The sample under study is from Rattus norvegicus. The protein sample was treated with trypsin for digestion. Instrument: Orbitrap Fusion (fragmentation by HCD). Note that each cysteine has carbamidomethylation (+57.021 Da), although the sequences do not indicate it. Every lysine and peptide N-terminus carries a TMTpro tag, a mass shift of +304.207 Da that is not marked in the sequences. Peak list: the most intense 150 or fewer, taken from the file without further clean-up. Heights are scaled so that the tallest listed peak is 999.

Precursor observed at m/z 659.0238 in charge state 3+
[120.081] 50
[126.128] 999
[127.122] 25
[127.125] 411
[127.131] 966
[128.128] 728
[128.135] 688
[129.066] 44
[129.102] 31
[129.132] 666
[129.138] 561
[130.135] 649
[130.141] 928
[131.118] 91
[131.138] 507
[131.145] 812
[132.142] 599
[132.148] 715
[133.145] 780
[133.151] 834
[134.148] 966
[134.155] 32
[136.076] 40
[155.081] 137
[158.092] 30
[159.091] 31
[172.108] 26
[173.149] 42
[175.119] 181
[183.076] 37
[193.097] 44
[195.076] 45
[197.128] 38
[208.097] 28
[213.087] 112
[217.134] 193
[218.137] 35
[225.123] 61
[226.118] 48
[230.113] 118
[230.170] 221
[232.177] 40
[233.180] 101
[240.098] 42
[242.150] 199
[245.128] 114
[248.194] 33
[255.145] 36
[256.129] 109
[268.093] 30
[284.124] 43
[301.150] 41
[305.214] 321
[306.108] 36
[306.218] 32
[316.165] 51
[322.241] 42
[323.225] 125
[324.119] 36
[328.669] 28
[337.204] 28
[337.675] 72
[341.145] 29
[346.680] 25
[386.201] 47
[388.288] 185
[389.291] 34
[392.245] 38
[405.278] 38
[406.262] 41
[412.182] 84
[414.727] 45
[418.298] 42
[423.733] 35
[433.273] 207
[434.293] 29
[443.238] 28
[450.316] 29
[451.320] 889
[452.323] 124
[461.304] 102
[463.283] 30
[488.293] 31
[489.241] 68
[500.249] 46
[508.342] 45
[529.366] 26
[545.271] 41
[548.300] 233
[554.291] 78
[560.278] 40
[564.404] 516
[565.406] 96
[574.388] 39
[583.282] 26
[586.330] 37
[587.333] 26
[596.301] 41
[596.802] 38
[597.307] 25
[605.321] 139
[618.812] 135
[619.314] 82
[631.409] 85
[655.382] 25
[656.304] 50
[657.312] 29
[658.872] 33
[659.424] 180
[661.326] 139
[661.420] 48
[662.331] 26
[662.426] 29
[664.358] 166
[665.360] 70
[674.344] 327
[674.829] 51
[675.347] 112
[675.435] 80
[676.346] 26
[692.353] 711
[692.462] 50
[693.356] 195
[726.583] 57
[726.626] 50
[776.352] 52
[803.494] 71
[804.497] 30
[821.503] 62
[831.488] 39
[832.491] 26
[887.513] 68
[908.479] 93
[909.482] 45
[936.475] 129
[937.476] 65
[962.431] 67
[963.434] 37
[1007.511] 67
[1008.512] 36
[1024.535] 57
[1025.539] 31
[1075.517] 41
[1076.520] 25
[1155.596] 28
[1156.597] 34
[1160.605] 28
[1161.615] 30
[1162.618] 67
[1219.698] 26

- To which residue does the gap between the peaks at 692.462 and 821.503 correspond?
  The step is 129.041; glutamate (E) has residue mass 129.043 and matches it.

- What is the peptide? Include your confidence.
  QDGSPFAM[+15.9949]EQIK (90%)

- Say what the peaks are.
  120.08 -> immonium F; 126.13 -> reporter ion; 127.12 -> reporter ion; 127.13 -> reporter ion; 127.13 -> reporter ion; 128.13 -> reporter ion; 128.14 -> reporter ion; 129.13 -> reporter ion; 129.14 -> reporter ion; 130.14 -> reporter ion; 130.14 -> reporter ion; 131.14 -> reporter ion; 131.15 -> reporter ion; 132.14 -> reporter ion; 132.15 -> reporter ion; 133.15 -> reporter ion; 133.15 -> reporter ion; 134.15 -> reporter ion; 134.16 -> reporter ion; 305.21 -> cleaved tag; 306.22 -> cleaved tag isotope; 316.17 -> int PFA; 405.28 -> a1; 433.27 -> b1; 434.29 -> y1-NH3; 451.32 -> y1; 452.32 -> y1 isotope; 548.30 -> b2; 564.40 -> y2; 565.41 -> y2 isotope; 605.32 -> b3; 664.36 -> a4; 665.36 -> a4 isotope; 674.34 -> b4-H2O; 675.35 -> b4-H2O isotope; 675.44 -> y3-NH3; 676.35 -> b4-H2O 2nd isotope; 692.35 -> b4; 692.46 -> y3; 693.36 -> b4 isotope; 803.49 -> y4-H2O; 804.50 -> y4-H2O isotope; 821.50 -> y4; 908.48 -> a6; 909.48 -> a6 isotope; 936.48 -> b6; 937.48 -> b6 isotope; 1007.51 -> b7; 1008.51 -> b7 isotope; 1219.70 -> y8-CH4SO

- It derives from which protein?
  3-hydroxyisobutyryl-CoA hydrolase, mitochondrial (Hibch, Q5XIE6), residues 285 to 296.

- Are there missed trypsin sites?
  None present.

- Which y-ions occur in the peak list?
  y1, y2, y3 and y4.